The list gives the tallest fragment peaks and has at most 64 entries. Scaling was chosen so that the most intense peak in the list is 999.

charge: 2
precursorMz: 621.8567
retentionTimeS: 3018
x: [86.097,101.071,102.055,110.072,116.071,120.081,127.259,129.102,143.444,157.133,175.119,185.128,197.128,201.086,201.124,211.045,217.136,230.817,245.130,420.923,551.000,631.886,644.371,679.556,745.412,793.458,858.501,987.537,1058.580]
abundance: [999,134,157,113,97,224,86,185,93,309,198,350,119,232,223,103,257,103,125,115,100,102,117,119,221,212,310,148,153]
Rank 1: LAAELTENLLR
Est. probability: 0.99
Molecular formula: C54H95N15O18 | Error: +0.7 ppm | Cleavages seen: 6 of 10 | Species: Diaphorina citri | Residues whose order the peaks leave open: L1-A2, E7-L10
Fragment assignments: 86.097 is imm. L/I, 102.055 is imm. E, 157.133 is a(2), 175.119 is y(1), 185.128 is b(2), 201.086 is AE internal, 644.371 is y(5), 745.412 is y(6), 858.501 is y(7), 987.537 is y(8), 1058.580 is y(9)

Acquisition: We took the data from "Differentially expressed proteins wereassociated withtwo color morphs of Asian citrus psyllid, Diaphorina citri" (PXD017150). Sample: Diaphorina citri. Proteins were subjected to digestion with trypsin. The mass spectrometer used for acquisition was Q Exactive.